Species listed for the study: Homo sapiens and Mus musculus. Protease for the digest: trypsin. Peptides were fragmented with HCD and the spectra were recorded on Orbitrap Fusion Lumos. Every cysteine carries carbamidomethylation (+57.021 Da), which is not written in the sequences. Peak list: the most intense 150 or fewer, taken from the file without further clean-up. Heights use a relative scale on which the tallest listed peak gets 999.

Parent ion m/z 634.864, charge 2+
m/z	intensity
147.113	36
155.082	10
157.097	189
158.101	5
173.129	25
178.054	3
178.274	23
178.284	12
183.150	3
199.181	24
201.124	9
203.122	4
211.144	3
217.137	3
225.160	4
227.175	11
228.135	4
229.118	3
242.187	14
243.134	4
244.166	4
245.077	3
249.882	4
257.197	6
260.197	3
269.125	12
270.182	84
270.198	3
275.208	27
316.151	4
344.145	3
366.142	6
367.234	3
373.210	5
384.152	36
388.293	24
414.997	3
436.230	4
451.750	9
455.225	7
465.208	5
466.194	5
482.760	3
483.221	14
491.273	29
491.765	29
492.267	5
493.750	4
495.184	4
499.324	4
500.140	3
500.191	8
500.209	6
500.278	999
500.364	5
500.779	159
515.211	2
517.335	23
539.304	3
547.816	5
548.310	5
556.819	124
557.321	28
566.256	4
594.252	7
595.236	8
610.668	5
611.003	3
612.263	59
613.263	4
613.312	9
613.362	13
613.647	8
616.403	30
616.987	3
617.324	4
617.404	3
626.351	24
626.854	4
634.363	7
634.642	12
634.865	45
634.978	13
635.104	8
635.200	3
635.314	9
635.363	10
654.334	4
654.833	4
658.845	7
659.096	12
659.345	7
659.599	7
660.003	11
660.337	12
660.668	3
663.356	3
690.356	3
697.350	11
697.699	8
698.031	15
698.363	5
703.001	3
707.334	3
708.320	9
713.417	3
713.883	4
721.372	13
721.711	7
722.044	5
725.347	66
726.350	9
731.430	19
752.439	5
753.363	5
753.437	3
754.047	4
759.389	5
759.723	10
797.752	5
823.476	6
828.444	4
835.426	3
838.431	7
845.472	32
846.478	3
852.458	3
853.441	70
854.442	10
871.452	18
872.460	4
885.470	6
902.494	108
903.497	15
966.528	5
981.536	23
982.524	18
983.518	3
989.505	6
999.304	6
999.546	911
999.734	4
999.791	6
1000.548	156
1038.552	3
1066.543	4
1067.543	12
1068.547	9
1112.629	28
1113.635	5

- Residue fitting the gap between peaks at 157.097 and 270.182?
  The two peaks differ by 113.085; this matches leucine or isoleucine (L/I), residue mass 113.084.

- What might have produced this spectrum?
  [+43.0058]-LLPGNDVEIKK
Conf.: high

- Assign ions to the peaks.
  147.113,y1
155.082,internal PG
157.097,b1
158.101,b1 isotope
183.150,internal LP-28
201.124,internal VE-28
211.144,internal LP
229.118,internal VE
242.187,a2
243.134,internal EI
257.197,y2-18
269.125,internal PGN
270.182,b2
275.208,y2
344.145,internal DVE
367.234,b3
384.152,internal PGND
388.293,y3
451.750,y8^2
483.221,internal PGNDV
491.273,y9-18^2
491.765,y9-17^2
492.267,y9-17^2 isotope
499.324,y4-18
500.278,y9^2
500.779,y9^2 isotope
517.335,y4
547.816,y10-18^2
548.310,y10-17^2
556.819,y10^2
557.321,y10^2 isotope
612.263,internal PGNDVE
613.263,internal PGNDVE isotope
616.403,y5
617.404,y5 isotope
626.351,p-17^2
626.854,p-17^2 isotope
634.865,p^2
713.417,y6-18
731.430,y6
828.444,y7-17
845.472,y7
846.478,y7 isotope
885.470,y8-17
902.494,y8
903.497,y8 isotope
981.536,y9-18
982.524,y9-17
999.546,y9
1000.548,y9 isotope
1112.629,y10
1113.635,y10 isotope

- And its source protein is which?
  Spindle assembly abnormal protein 6 homolog (SASS6, Q6UVJ0, Homo sapiens), residues 141 to 151 (not unique: other genes encoding it, 1).